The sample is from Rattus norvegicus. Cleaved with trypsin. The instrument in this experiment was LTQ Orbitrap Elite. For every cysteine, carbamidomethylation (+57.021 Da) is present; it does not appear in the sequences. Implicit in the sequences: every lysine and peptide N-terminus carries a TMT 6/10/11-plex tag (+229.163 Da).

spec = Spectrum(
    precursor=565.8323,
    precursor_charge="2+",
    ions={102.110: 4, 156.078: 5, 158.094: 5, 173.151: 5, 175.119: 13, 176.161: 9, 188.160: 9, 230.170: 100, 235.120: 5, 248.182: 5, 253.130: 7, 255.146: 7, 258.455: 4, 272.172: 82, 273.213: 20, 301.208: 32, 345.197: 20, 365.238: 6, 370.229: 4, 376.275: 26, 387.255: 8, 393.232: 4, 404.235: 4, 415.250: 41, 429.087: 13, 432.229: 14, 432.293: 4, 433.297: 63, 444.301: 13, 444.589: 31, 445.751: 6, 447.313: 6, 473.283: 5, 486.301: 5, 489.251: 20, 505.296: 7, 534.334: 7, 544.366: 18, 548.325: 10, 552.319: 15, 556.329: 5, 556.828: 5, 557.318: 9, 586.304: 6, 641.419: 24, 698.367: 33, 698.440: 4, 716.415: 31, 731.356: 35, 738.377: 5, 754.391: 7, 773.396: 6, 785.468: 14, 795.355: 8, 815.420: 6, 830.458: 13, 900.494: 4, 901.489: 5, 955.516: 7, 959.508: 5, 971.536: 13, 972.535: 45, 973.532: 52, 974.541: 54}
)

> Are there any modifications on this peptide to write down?
The answer is no.

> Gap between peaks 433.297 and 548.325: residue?
The residue mass of aspartate (D) is 115.027, which matches the gap of 115.028.

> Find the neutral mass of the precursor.
1129.650 Da, obtained as 2 × (m/z − 1.00728).

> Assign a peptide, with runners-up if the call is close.
ANPADGK (0.98)

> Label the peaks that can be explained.
376.275 (y1 +K) | 433.297 (y2 +G) | 548.325 (y3 +D) | 716.415 (y5 +PA) | 830.458 (y6 +N) | 301.208 (b1 +A) | 415.250 (b2 +N) | 698.367 (b5 +PAD) | 273.213 (a1) | 387.255 (a2) | 556.828 (prec-H2O++) | 557.318 (prec-NH3++) | 230.170 (tag ion)